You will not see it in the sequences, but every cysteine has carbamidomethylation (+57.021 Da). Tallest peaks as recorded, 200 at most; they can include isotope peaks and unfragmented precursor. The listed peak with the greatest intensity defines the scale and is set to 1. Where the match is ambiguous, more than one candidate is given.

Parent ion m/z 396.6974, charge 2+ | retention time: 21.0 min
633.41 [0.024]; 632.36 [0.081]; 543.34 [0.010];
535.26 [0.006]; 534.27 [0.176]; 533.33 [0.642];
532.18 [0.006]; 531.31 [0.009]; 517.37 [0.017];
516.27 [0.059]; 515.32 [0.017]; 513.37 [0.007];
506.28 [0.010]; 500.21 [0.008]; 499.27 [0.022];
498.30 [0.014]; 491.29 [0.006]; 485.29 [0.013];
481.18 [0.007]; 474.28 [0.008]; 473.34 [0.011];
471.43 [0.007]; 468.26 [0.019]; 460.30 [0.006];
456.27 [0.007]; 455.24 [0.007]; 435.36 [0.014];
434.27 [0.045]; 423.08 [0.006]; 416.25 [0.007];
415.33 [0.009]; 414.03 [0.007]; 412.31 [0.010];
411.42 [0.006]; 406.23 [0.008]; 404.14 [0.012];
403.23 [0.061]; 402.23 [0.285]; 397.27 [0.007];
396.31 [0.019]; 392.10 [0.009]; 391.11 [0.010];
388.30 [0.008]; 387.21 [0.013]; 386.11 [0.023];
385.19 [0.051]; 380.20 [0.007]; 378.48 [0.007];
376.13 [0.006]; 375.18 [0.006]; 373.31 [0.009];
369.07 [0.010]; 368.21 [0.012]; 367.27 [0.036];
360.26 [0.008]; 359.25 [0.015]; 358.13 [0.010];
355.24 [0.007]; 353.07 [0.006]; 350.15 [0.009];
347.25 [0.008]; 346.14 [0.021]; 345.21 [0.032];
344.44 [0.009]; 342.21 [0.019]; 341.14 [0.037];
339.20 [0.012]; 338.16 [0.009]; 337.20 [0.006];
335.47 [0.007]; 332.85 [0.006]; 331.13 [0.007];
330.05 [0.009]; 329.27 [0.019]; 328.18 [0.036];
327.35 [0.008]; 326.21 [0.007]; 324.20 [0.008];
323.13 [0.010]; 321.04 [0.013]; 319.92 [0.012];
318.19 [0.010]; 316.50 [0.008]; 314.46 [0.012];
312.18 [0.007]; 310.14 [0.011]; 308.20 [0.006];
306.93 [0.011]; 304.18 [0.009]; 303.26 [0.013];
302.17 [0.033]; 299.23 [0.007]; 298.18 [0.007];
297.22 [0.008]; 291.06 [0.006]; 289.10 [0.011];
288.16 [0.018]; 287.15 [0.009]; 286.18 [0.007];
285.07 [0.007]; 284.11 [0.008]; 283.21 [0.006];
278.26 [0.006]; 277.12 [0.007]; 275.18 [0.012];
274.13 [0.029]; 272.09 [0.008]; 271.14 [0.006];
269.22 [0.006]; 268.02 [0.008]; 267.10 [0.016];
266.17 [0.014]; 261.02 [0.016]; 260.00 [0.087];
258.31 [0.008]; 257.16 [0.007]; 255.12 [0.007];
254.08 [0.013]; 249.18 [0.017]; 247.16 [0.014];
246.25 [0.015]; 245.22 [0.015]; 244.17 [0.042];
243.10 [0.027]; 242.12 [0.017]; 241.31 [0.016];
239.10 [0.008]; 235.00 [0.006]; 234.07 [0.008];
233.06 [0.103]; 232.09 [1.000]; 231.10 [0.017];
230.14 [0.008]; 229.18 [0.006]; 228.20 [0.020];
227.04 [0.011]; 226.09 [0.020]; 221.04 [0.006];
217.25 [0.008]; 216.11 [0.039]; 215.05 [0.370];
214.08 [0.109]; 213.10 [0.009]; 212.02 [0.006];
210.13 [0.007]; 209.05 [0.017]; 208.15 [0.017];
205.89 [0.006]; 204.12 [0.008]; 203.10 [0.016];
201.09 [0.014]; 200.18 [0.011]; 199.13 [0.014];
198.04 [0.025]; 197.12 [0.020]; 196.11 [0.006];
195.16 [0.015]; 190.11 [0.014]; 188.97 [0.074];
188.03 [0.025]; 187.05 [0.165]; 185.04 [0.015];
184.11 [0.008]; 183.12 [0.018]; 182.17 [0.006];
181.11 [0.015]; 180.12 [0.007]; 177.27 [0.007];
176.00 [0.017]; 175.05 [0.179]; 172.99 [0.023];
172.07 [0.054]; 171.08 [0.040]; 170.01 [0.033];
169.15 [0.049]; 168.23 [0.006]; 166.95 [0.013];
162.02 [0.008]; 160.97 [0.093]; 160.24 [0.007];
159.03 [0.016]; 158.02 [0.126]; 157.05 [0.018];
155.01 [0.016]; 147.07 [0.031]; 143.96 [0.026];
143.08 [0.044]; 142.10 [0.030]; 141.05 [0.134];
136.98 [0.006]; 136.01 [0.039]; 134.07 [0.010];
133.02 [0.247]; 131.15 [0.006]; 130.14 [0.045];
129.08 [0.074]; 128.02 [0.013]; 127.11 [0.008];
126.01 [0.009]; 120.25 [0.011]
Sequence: CVMGLGR (99%)
Elemental formula: C31H57N11O9S2 | Precursor error: +2.6 ppm | Matched intensity: 54% | Cleavages seen: 5 of 6 | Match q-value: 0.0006
Peak identities: 232.09: y2 or a2, 533.33: y5, 215.05: y2-17, 402.23: y4, 133.02: a1, 175.05: y1, 534.27: y5 isotope, 158.02: y1-17, 214.08: y2-18, 260.00: b2, 632.36: y6, 403.23: y4 isotope, 516.27: y5-17, 385.19: y4-17, 328.18: y3-17, 345.21: y3, 633.41: y6 isotope, 517.37: y5-17 isotope

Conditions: The sample was sourced from Sus scrofa domesticus. Recorded for this sample: strain: Yorkshire; material: seminal plasma extracellular vesicles; extract: ultracentrifugation-isolated vesicles, urea lysis, FASP trypsin digest. The enzyme used for digestion was trypsin. Fragmentation by HCD; spectra measured on Orbitrap Fusion. Fragment masses are of low resolution, good to about 0.5 m/z.